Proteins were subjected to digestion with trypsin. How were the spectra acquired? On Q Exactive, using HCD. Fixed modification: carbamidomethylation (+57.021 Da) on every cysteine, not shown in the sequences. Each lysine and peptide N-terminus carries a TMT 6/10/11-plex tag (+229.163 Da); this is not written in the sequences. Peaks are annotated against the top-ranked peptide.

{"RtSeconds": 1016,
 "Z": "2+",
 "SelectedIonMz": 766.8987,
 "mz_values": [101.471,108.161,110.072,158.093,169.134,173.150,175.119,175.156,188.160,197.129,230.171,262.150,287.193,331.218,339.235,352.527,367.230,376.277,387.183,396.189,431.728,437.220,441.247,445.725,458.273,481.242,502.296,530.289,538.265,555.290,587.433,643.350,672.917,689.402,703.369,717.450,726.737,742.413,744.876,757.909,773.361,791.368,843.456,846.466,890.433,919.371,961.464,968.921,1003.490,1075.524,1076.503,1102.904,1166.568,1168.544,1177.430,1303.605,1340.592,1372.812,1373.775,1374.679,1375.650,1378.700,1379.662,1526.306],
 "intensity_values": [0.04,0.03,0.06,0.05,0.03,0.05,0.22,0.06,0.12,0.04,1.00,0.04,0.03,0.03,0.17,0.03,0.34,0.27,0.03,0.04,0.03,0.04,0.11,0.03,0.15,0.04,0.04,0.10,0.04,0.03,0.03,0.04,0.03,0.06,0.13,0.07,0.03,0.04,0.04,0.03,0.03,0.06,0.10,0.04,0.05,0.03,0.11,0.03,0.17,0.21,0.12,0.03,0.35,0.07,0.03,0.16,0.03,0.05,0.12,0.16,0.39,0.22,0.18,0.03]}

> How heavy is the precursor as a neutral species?
Taking the proton mass 1.00728 off the m/z and then multiplying by 2 gives 1531.783 Da.

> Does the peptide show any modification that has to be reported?
No modification to report.

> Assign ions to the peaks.
110.072 = immonium H, 158.093 = y1-NH3+, 175.119 = y1+, 230.171 = tag ion, 262.150 = y2+, 339.235 = a1+, 367.230 = b1+, 441.247 = y4-NH3+, 445.725 = b5++, 458.273 = y4+, 481.242 = b6++, 502.296 = a2+, 530.289 = b2+, 538.265 = b7++, 555.290 = y5-NH3+, 643.350 = y6+, 742.413 = y7+, 773.361 = b4-H2O+, 791.368 = b4+, 843.456 = y8+, 890.433 = b5+, 961.464 = b6+, 1003.490 = y9+, 1075.524 = b7+, 1166.568 = y10+

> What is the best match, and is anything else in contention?
1. HYCTVANPVSR, probability 0.99

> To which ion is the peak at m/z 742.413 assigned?
The m/z 742.413 peak is y7+, meaning the last 7 residues (VANPVSR), charge 1+.

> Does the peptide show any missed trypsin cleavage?
No, none.

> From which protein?
Major vault protein (MVP, Q14764), residues 57 to 67.

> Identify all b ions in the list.
b1, b2, b4, b5, b6 and b7.